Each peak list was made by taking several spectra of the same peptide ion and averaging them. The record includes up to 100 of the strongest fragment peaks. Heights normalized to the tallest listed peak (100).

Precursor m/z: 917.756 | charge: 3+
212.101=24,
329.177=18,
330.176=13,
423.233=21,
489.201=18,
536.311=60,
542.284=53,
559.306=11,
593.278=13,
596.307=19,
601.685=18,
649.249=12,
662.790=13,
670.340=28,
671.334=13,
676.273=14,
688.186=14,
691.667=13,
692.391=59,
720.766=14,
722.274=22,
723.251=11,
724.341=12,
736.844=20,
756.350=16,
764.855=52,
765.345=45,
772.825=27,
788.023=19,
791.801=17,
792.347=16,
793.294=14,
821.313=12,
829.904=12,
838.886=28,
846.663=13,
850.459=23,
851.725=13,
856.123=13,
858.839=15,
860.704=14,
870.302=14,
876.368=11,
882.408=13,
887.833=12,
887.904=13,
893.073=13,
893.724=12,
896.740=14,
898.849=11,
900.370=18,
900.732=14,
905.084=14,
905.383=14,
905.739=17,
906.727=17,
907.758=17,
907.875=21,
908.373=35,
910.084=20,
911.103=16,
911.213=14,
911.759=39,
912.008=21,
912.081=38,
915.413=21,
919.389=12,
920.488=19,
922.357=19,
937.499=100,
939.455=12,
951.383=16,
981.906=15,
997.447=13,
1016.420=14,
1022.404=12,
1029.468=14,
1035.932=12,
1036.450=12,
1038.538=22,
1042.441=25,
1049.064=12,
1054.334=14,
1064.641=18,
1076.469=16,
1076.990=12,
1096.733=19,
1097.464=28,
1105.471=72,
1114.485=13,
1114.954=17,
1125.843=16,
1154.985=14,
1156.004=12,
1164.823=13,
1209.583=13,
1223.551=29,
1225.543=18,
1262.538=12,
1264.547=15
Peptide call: GTAVNVQC[+57.0215]M[+15.9949]VFGN[+0.9840]M[+15.9949]GNTSGTGVLFTR
Confidence in the match: strong, 90%
Lower-ranked matches: GTAVNVQC[+57.0215]M[+15.9949]VFGNM[+15.9949]GN[+0.9840]TSGTGVLFTR [very weak, 5%]
The site of the modification is ambiguous.
Calculated monoisotopic mass: 2750.2462 Da; Cleavages seen: 14 of 25; Order taken from the database: G1-V4, C8-M9, G12-M14, G15-N16, G19-T20, G21-V22, F24-R26
Fragment annotation for the first candidate: 937.499: y9, 1105.471: y20²⁺, 536.311: y4, 692.391: y6, 542.284: b6, 764.855: y15²⁺, 765.345: y15²⁺+i, 911.759: parent-H2O³⁺, 912.081: parent-NH3³⁺, 1223.551: b11, 670.340: b7, 212.101: b3-H2O, 850.459: y8, 1038.538: y10, 423.233: y3, 596.307: y12-H2O²⁺, 920.488: y9-NH3, 329.177: b4, 756.350: y15-NH3²⁺, 1076.469: b10, 1154.985: y21²⁺, 671.334: b7+i, 887.904: y17²⁺, 1209.583: y12, 1262.538: b12-H2O

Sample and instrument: The sample was taken from Zea mays. The fragments were produced by CID.